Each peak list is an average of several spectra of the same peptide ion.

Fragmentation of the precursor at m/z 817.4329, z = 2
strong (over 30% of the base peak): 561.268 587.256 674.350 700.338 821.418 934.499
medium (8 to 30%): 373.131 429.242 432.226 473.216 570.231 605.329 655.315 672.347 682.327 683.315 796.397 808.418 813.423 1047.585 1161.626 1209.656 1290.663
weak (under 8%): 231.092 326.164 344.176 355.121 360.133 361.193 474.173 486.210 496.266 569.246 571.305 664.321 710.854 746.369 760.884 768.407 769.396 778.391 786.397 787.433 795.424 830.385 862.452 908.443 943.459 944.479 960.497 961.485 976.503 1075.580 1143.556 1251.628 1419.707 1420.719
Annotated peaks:
y2 +WR	361.19
y3 +A	432.23
y4 +E	561.27
y5 +L	674.35
y6 +F	821.42
y7 +L	934.50
y8 +L	1047.59
y9 +N	1161.63
y10 +E	1290.66
y11 +E	1419.71
y12²⁺ +T	760.88
b3 +LTE	344.18
b4 +E	473.22
b5 +N	587.26
b6 +L	700.34
b7 +L	813.42
b8 +F	960.50
b3-H2O	326.16
b5-H2O	569.25
b5-NH3	570.23
b6-H2O	682.33
b6-NH3	683.32
b7-NH3	796.40
b8-NH3	943.46
a6	672.35
precursor-H2O²⁺	808.42
internal TE	231.09
internal EEN-H2O	355.12
internal TEE	360.13
internal EEN	373.13
internal TEEN	474.17
internal EENL	486.21
b8 M+1	961.49
y11 M+1	1420.72
Proposed sequence: LTEENLLFLEAWR
Posterior probability: 99%
Monoisotopic mass: 1632.8512 Da
Matched intensity: 83%
Backbone bonds with an ion: 11 of 12

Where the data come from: Sample organism: Zea mays. Fragmentation method: CID.